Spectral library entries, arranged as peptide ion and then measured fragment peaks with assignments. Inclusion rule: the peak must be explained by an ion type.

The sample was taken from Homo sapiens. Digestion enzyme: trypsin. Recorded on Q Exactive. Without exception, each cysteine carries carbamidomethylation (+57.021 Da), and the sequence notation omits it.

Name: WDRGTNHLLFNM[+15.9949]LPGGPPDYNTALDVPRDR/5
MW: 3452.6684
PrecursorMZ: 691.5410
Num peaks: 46
468.259 2 int DVPR
521.234 3 int PGGPPD
526.274 2 y4-NH3
624.355 7 y5-H2O
642.368 15 y5
730.328 4 b6
740.372 2 y6-NH3
839.389 4 a7
853.452 2 y7-NH3
867.385 6 b7
952.474 8 a8
980.470 21 b8
1042.555 2 y9
1065.561 2 a9
1093.553 25 b9
1139.584 2 y10-NH3
1156.605 3 y10
1212.630 4 a10
1223.599 2 b10-NH3
1240.622 22 b10
1302.646 2 y11-NH3
1319.669 24 y11
1326.670 6 a11
1337.642 5 b11-NH3
1354.665 64 b11
1434.696 6 y12
1437.701 12 b12-CH4SO
1483.682 7 b12-H2O
1501.699 49 b12
1513.741 4 y13-H2O
1531.749 37 y13
1550.778 2 b13-CH4SO
1586.787 6 a13
1597.748 2 b13-NH3
1611.783 6 y14-NH3
1614.784 10 b13
1628.801 27 y14
1667.802 2 y15-H2O
1685.821 12 y15
1724.824 2 y16-H2O
1742.844 27 y16
1761.888 2 b16-CH4SO
1797.883 2 a16
1821.878 12 y17-H2O
1825.881 4 b16
1839.898 100 y17
Match confidence: 99%